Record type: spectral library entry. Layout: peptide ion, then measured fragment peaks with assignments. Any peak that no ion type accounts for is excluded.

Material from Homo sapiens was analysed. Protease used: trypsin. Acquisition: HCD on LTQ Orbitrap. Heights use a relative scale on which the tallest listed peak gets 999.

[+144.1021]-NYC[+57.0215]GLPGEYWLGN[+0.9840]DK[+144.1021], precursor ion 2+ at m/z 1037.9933
127.087 20 internal-PG-CO
136.076 68 imm. Y
145.109 249 intact tag
155.082 58 internal-PG
159.092 26 imm. W
231.157 43 a1
259.152 137 b1
274.189 24 y1-NH3
284.123 50 internal-PGE
291.215 999 y1
388.231 27 y2-H2O
389.215 20 y2-NH3
394.221 55 a2
406.241 610 y2
422.215 77 b2
447.186 42 internal-PGEY
521.269 121 y3
554.250 68 a3
578.290 177 y4
582.246 69 b3
611.271 20 a4
639.267 359 b4
691.372 110 y5
724.357 221 a5
746.353 22 internal-PGEYWL
752.351 245 b5
877.451 27 y6
Match probability: 99%

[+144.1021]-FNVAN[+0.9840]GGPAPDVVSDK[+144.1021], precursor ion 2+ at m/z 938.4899
120.081 60 imm. F
127.086 64 internal-GP-CO
141.102 66 internal-PA-CO
155.081 84 internal-GP
169.097 76 internal-PA
213.087 114 internal-PD
264.187 52 a1
274.192 44 y1-NH3
291.218 999 y1
292.181 164 b1
378.229 48 a2
406.223 374 b2
406.248 68 y2
477.297 733 a3
493.278 499 y3
505.293 617 b3
576.329 280 b4
592.346 197 y4
691.359 338 b5
691.417 188 y5
748.380 76 b6
805.404 41 b7
903.501 56 y7
Match probability: 99%

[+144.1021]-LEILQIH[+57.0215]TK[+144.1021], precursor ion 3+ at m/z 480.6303
110.071 458 imm. H
145.108 298 intact tag
258.193 95 b1
284.670 134 y3-H2O++
291.215 999 y1
293.675 82 y3++
308.172 110 internal-IH[+57.0215]
374.252 91 y2-H2O
387.236 245 b2
392.262 878 y2
472.327 120 a3
474.628 339 precursor-H2O+++
500.320 486 b3
568.333 240 y3-H2O
586.343 294 y3
613.405 261 b4
699.427 101 y4
741.464 222 b5
Match probability: 90%

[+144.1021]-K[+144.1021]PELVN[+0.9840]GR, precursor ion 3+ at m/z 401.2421
145.108 203 intact tag
158.092 331 y1-NH3
175.119 188 y1
199.108 226 internal-PE-CO
209.156 53 b1++
215.114 247 y2-NH3
227.102 348 internal-PE
232.140 999 y2
322.204 341 b3++
330.141 126 y3-NH3
340.186 87 internal-PEL
347.167 313 y3
378.745 84 b4++
417.305 111 b1
446.235 300 y4
485.793 64 b6++
559.319 297 y5
643.399 98 b3
670.352 57 y6-H2O
688.362 148 y6
785.415 195 y7
Match probability: 99%